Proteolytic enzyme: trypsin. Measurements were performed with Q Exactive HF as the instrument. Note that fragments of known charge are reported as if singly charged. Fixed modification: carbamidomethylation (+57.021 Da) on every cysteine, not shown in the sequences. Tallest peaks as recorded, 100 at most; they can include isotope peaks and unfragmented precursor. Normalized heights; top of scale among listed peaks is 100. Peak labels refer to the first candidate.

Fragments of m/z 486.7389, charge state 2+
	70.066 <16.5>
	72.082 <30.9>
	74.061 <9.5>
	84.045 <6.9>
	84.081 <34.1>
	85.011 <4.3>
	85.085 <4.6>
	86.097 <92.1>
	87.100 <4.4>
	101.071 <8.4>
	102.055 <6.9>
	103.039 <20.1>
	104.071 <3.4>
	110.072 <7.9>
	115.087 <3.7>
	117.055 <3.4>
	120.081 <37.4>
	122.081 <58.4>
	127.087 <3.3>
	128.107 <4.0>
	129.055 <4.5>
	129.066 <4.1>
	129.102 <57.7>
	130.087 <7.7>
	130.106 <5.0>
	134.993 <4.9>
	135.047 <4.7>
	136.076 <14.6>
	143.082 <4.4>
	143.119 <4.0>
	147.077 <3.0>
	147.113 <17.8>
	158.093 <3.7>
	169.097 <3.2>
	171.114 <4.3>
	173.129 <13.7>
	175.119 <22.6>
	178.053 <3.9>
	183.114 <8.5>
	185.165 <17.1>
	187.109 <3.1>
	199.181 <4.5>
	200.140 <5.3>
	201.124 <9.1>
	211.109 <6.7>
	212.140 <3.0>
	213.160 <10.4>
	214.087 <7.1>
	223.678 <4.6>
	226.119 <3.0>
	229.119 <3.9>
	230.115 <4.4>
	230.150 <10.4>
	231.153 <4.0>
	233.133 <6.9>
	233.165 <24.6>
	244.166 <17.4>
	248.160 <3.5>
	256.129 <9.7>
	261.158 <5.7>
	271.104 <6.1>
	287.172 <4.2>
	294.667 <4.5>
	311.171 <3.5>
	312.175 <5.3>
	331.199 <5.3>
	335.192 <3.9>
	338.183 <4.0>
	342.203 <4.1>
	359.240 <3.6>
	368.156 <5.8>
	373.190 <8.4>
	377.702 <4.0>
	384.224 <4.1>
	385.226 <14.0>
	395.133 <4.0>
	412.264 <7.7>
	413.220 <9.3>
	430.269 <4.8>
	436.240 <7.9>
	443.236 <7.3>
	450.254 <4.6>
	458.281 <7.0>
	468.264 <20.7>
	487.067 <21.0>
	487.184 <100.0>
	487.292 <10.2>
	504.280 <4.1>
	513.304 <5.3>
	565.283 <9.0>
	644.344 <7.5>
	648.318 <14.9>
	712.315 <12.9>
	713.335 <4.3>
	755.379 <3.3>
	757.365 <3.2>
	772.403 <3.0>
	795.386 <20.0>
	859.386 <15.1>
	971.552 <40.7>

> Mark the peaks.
[(74.061, "immonium T"), (84.045, "immonium E-H2O"), (84.081, "immonium K-NH3"), (85.085, "immonium K-NH3 isotope"), (86.097, "immonium L/I"), (87.100, "immonium L/I isotope"), (102.055, "immonium E"), (120.081, "immonium F"), (129.102, "y1-H2O"), (130.087, "y1-NH3"), (130.106, "y1-H2O isotope"), (147.113, "y1"), (230.150, "y2-H2O"), (231.153, "y2-H2O isotope"), (233.165, "a2"), (248.160, "y2"), (261.158, "b2"), (335.192, "y3"), (436.240, "y4"), (565.283, "y5"), (648.318, "y6-CH4SO"), (712.315, "y6"), (795.386, "y7-CH4SO"), (859.386, "y7")]

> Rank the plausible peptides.
- IFM[Oxidation]ETSTK | very strong

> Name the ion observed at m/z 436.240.
At m/z 436.240: y4, corresponding to the last 4 residues (TSTK), charge 1+.